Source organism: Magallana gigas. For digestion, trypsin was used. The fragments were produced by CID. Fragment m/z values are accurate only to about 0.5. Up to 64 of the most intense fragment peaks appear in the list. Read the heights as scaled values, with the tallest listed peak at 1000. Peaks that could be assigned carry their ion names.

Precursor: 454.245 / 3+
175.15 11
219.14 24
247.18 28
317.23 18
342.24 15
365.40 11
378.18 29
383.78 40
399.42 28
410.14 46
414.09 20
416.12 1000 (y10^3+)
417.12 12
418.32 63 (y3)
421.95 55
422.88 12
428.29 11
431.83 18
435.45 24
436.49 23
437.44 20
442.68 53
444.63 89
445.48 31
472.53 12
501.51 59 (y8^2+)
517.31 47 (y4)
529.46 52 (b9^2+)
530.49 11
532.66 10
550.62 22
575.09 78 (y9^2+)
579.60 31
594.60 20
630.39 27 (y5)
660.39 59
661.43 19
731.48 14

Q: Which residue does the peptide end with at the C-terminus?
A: Arginine, written R.

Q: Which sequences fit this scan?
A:
1. DPFKDKLVNER (prob. 0.99)

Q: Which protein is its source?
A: Sodium/potassium-transporting ATPase subunit alpha (CGI_10005591, K1R0L4), residues 865 to 875; it is shared, with other genes numbering 1.

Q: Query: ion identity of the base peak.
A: The identity of the m/z 416.12 peak is y10^3+: the last 10 residues (PFKDKLVNER), charge 3+.

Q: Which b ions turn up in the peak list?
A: b9.